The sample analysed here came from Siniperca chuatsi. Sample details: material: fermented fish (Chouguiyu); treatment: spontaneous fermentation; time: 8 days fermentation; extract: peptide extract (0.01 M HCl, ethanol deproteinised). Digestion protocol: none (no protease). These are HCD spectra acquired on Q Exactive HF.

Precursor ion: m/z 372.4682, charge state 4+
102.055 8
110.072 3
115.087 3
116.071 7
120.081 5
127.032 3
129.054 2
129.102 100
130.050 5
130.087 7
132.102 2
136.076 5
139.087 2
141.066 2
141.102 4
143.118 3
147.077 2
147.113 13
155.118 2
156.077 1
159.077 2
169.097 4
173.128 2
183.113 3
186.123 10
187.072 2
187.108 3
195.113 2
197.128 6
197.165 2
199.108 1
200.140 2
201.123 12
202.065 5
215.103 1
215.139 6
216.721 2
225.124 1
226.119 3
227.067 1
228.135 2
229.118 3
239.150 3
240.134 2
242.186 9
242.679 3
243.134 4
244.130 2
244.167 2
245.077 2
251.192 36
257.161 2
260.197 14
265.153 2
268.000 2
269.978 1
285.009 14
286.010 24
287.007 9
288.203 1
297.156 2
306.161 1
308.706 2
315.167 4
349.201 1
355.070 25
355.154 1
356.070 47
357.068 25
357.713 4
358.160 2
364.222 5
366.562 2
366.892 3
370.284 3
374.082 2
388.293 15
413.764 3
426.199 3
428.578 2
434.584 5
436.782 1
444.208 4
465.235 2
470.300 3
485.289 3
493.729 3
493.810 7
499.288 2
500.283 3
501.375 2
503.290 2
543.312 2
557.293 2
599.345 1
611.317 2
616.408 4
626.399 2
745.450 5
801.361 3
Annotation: 147.113 -> y1; 260.197 -> y2; 388.293 -> y3; 501.375 -> y4; 251.192 -> y4++; 616.408 -> y5; 308.706 -> y5++; 745.450 -> y6; 434.584 -> y11+++; 186.123 -> b2; 257.161 -> b3; 500.283 -> b5; 315.167 -> b6++; 129.102 -> y1-H2O; 130.087 -> y1-NH3; 242.186 -> y2-H2O; 370.284 -> y3-H2O; 242.679 -> y4-NH3++; 364.222 -> y6-H2O++; 485.289 -> y8-H2O++; 169.097 -> b2-NH3; 239.150 -> b3-H2O; 240.134 -> b3-NH3; 120.081 -> b3-H2O++; 611.317 -> b6-H2O; 306.161 -> b6-H2O++; 358.160 -> internal IED; 444.208 -> internal ADKE; 470.300 -> internal DLKI; 102.055 -> imm E
Best candidate: GKADKEIEDLKIK, 99%
Calculated monoisotopic mass: 1485.8403 Da
Precursor error: +2.3 ppm
Intensity explained: 47%
Bond coverage: 10 of 12
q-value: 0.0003
From protein: Troponin I (B9VJM2)
Residues: 83-95
Order not fixed by the main ion series: G1-K2, D4-K5